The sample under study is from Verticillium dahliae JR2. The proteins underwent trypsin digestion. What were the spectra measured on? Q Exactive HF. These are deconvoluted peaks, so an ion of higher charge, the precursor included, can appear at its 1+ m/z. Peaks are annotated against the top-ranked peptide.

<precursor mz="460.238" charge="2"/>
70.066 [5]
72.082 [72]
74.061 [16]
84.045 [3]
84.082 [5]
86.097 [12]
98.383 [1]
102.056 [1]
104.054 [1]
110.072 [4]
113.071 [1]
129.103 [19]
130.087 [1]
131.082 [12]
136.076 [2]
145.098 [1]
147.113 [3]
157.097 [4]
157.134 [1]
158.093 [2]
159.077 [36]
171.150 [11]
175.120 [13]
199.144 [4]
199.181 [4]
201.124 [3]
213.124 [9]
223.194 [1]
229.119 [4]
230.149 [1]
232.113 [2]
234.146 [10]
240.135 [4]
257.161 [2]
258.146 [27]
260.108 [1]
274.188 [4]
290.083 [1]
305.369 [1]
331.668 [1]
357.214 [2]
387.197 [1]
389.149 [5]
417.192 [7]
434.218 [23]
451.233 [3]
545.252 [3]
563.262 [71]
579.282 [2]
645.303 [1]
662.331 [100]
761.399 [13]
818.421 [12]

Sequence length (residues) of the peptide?
Its length is 8 residues.

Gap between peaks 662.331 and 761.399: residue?
The interval measures 99.068 and matches valine (V), residue mass 99.068.

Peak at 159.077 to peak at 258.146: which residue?
The observed gap, 99.069, agrees with the residue mass of valine (V), 99.068.

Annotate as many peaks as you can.
175.120 y(1)+ +R, 274.188 y(2)+ +V, 434.218 y(3)+ +C[Carbamidomethyl], 563.262 y(4)+ +E, 662.331 y(5)+ +V, 331.668 y(5)++, 761.399 y(6)+ +V, 818.421 y(7)+ +G, 159.077 b(2)+ +TG, 258.146 b(3)+ +V, 357.214 b(4)+ +V, 158.093 y(1)-NH3+, 257.161 y(2)-NH3+, 417.192 y(3)-NH3+, 545.252 y(4)-H2O+, 645.303 y(5)-NH3+, 240.135 b(3)-H2O+, 74.061 a(1)+, 131.082 a(2)+, 230.149 a(3)+, 451.233 parent-H2O++, 129.103 int GV-CO, 157.097 int GV, 171.150 int VV-CO, 199.144 int VV, 201.124 int VE-CO, 229.119 int VE, 232.113 int C[Carbamidomethyl]V-CO, 260.108 int C[Carbamidomethyl]V, 290.083 int EC[Carbamidomethyl], 389.149 int VEC[Carbamidomethyl], 72.082 imm. V, 84.045 imm. E-H2O, 102.056 imm. E

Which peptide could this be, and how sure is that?
1) TGVVEC[Carbamidomethyl]VR, 99%

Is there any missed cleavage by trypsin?
The peptide contains none.

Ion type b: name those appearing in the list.
b2, b3 and b4.

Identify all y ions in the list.
y1, y2, y3, y4, y5, y6 and y7.

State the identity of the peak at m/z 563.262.
The ion at m/z 563.262 is y(4)+, corresponding to the last 4 residues (ECVR), charge 1+.